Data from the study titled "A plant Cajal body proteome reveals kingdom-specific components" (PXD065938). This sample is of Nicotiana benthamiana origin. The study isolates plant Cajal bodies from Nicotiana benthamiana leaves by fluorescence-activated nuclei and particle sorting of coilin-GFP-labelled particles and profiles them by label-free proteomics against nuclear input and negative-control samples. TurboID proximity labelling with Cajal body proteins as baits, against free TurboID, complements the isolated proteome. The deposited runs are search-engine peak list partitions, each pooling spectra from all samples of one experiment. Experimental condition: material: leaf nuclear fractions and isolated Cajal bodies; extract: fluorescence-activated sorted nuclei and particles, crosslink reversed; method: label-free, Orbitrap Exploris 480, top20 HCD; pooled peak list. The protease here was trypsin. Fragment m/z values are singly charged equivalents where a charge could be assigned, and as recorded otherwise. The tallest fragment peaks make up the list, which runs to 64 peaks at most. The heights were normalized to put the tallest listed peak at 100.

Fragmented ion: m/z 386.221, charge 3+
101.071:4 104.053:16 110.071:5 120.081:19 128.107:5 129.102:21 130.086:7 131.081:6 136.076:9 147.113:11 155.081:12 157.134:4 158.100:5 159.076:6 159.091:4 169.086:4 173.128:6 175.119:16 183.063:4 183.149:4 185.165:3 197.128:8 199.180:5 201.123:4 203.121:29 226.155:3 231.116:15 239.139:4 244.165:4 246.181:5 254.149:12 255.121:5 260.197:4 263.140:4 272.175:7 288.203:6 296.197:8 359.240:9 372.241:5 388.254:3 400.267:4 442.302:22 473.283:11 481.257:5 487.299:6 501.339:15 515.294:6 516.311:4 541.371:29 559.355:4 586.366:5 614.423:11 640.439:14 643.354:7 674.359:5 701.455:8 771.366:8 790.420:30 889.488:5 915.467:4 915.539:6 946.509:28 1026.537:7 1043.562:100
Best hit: LPGVFQDRPK
Confidence: 0.99
Alternatives: -
Intensity explained: 42% | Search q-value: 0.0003
Fragment assignments: 147.113 = y1; 244.165 = y2; 400.267 = y3; 515.294 = y4; 643.354 = y5; 790.420 = y6; 889.488 = y7; 946.509 = y8; 1043.562 = y9; 129.102 = y1-H2O; 130.086 = y1-NH3; 226.155 = y2-H2O; 1026.537 = y9-NH3; 183.149 = a2; 254.149 = int PGV; 101.071 = immonium Q; 120.081 = immonium F